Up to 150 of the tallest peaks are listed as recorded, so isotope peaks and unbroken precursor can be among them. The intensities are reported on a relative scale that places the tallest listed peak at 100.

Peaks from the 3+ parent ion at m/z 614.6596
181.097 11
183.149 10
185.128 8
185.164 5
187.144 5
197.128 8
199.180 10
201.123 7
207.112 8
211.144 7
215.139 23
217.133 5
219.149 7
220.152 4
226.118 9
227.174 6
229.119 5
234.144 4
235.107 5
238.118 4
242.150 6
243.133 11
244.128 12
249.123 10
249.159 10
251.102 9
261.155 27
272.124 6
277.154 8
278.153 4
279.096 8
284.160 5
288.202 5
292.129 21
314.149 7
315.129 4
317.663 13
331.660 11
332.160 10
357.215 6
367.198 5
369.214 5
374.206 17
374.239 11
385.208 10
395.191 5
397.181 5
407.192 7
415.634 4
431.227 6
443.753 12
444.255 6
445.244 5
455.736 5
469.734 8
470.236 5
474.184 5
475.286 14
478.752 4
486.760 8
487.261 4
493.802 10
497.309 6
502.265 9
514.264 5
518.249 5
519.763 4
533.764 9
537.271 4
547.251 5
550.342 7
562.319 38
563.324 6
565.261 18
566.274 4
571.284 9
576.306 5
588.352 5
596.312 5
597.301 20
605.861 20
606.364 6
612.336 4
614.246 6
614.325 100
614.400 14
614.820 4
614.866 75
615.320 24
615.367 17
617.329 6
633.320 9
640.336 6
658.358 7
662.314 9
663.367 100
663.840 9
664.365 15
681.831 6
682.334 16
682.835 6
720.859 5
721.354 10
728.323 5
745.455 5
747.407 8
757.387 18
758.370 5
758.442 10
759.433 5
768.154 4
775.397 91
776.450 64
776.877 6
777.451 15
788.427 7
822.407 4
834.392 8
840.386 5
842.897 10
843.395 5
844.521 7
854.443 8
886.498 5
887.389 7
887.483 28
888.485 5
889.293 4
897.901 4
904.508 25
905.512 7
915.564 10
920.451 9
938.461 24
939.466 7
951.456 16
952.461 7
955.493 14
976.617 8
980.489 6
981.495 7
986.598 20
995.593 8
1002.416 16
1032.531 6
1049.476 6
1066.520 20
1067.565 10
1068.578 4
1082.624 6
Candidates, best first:
1) YDKSAPLYQLTSTLNK (secure)
Modifications: none
Elemental formula: C83H132N20O27
Precursor mass error: -0.1 ppm
Explained intensity: 48%
From protein: alpha-amylase (CTHT_0020660, G0S3D9)
Species: Chaetomium thermophilum
Marked peaks:
* 183.149 = internal PL-CO
* 187.144 = internal LT-CO
* 197.128 = internal LT-H2O
* 211.144 = internal PL
* 215.139 = internal LT
* 242.150 = internal QL
* 244.128 = y2-NH3
* 249.159 = internal LY-CO
* 251.102 = a2
* 261.155 = y2
* 277.154 = internal LY
* 279.096 = b2
* 292.129 = internal YQ
* 331.660 = b6++
* 357.215 = y3-NH3
* 369.214 = internal SAPL
* 374.206 = internal PLY
* 374.239 = y3
* 407.192 = b3
* 443.753 = y8-H2O++
* 444.255 = y8-H2O++ isotope
* 445.244 = internal APLY
* 469.734 = b8++
* 470.236 = b8++ isotope
* 475.286 = y4
* 502.265 = internal PLYQ
* 533.764 = b9++
* 547.251 = b5-H2O
* 562.319 = y5
* 563.324 = y5 isotope
* 565.261 = b5
* 662.314 = b6
* 663.367 = y6
* 664.365 = y6 isotope
* 747.407 = a7
* 757.387 = b7-H2O
* 758.370 = b7-NH3
* 758.442 = y7-H2O
* 775.397 = b7
* 776.450 = y7
* 777.451 = y7 isotope
* 886.498 = y8-H2O
* 887.483 = y8-NH3
* 888.485 = y8-NH3 isotope
* 904.508 = y8
* 905.512 = y8 isotope
* 920.451 = b8-H2O
* 938.461 = b8
* 939.466 = b8 isotope
* 1066.520 = b9
* 1067.565 = y9
* 1068.578 = y9 isotope

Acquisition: Sample source (organism): Thermochaetoides thermophila. Conditions of this sample: material: purified mitochondrial complex I. The digestion used trypsin. Tandem mass spectra were obtained on Orbitrap Fusion Lumos by means of HCD fragmentation.